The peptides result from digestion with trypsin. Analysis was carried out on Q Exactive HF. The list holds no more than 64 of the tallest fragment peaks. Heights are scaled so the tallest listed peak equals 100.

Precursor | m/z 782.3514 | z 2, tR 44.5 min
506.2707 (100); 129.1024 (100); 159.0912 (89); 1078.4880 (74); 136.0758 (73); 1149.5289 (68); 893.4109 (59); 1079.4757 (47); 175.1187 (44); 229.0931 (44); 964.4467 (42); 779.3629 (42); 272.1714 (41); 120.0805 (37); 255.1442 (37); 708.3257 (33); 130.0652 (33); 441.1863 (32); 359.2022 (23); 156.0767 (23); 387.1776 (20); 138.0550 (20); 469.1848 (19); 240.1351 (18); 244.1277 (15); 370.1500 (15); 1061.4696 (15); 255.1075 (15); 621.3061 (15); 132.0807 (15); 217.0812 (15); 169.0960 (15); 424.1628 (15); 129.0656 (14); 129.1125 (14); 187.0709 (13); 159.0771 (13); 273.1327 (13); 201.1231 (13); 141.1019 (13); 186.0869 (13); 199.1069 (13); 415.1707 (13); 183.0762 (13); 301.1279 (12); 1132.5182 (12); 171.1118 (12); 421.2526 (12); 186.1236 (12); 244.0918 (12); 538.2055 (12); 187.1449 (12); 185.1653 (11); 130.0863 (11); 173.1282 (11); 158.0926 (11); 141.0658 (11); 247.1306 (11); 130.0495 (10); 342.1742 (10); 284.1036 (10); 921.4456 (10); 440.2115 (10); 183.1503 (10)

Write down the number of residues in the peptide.
15 residues.

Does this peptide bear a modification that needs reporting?
No.

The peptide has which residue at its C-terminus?
It is arginine (R).

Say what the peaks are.
120.0805 immonium F, 129.1125 immonium R, 141.0658 int AS-H2O, 158.0926 y1-NH3, 159.0771 int AS, 159.0912 immonium W, 175.1187 y1, 186.0869 int AN, 229.0931 b3, 255.1442 y2-NH3, 272.1714 y2, 273.1327 int NW-CO, 301.1279 int NW, 342.1742 y3-NH3, 359.2022 y3, 387.1776 a4, 415.1707 b4, 469.1848 b5-NH3, 506.2707 y4, 708.3257 y6, 779.3629 y7, 893.4109 y8, 964.4467 y9, 1061.4696 y10-NH3, 1078.4880 y10, 1149.5289 y11

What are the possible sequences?
GGNWANANASDFSPR
Confidence in the match: almost certain

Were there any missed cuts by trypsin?
No.

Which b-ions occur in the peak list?
b3 and b4.

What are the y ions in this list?
y1, y2, y3, y4, y6, y7, y8, y9, y10 and y11.